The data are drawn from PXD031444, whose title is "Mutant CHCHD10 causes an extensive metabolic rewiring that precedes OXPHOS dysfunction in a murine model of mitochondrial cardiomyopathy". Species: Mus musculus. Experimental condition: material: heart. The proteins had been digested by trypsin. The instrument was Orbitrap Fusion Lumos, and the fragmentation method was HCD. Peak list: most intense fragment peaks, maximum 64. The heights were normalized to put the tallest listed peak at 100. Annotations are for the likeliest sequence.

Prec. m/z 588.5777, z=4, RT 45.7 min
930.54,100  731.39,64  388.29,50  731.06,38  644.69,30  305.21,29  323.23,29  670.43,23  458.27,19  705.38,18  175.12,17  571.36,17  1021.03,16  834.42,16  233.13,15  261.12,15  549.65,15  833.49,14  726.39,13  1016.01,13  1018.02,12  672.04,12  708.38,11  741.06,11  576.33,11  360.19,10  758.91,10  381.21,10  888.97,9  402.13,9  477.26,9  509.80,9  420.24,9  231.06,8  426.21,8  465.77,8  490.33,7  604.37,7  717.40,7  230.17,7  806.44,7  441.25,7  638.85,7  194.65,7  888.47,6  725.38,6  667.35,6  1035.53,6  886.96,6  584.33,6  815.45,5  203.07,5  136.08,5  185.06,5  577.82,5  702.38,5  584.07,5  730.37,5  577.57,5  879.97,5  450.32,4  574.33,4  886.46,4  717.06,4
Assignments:
- 175.12: y1
- 509.80: y5^2
- 574.33: y6^2
- 638.85: y7^2
- 549.65: y10^3
- 644.69: y13^3
- 420.24: b1
- 477.26: b2
- 576.33: b3
- 705.38: b4
- 667.35: b9^2
- 672.04: b12^3
- 726.39: b13^3
- 708.38: y8-NH3^2
- 758.91: y9-NH3^2
- 815.45: y10-NH3^2
- 879.97: y11-NH3^2
- 584.07: precursor-H2O^4
- 584.33: precursor-NH3^4
- 136.08: imm(Y)
- 305.21: cleaved tag
Shortlist:
#1 (tmtpro)-DGVELTREETFK(tmtpro)YR (confidence 99%)
Modifications: a TMTpro tag on the N-terminus and a TMTpro tag on K12 | Molecular formula: C92[13C]14H169N23[15N]4O32 | Calculated mass: 2350.2778 Da | Precursor mass error: +1.7 ppm | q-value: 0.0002 | Protein: Myosin-binding protein C, cardiac-type (Mybpc3, O70468) | Location: 485-498 | Measured neutral mass: 2350.282 Da